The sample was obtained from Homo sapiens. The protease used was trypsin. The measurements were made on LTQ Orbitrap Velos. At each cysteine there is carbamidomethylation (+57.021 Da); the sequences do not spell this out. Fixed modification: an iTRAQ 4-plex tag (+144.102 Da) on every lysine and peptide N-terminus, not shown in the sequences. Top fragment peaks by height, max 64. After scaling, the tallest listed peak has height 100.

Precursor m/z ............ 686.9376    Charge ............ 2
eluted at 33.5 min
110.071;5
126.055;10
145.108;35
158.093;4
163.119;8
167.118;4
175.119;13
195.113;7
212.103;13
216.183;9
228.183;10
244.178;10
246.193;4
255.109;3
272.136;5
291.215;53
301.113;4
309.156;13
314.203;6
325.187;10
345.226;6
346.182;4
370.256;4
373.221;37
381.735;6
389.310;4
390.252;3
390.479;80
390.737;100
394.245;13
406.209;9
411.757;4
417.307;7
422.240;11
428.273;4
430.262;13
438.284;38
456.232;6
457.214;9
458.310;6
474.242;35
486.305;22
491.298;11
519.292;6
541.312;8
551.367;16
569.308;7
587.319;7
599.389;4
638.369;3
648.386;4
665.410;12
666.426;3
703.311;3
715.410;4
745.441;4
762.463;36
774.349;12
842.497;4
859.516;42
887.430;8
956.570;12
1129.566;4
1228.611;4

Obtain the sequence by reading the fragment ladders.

The precursor sits at m/z 686.9376 with charge 2+, so the neutral mass is 1371.861 Da.

y ladder, read from the C-terminal end, beginning with water plus a proton (19.018):
y1 291.215: +272.197 = K(+144.10)
y2 438.284: +147.069 = F
y3 551.367: +113.083 = L/I
y4 665.410: +114.043 = N
y5 762.463: +97.053 = P
y6 859.516: +97.053 = P
y7 956.570: +97.054 = P
Intact peptide (MH+) less the final y ion: 416.30 = K(+144.10) with the terminal +144.10

The peptide that matches is KPPPNLFK, with a calculated mass of 1371.860 Da. Note that the steps do not separate L from I.

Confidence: 0.99
Fragment annotation: intact tag 145.11 | y1 291.22 | internal PPN 309.16 | internal PNL 325.19 | y5-NH3++ 373.22 | y5++ 381.74 | a1 389.31 | internal PPPN 406.21 | b5++ 411.76 | b1 417.31 | internal PPNL 422.24 | y6++ 430.26 | y2 438.28 | internal PPPNL 519.29 | y3 551.37 | internal PPNLF 569.31 | y4-NH3 648.39 | y4 665.41 | y5-NH3 745.44 | y5 762.46 | y6-NH3 842.50 | y6 859.52 | y7 956.57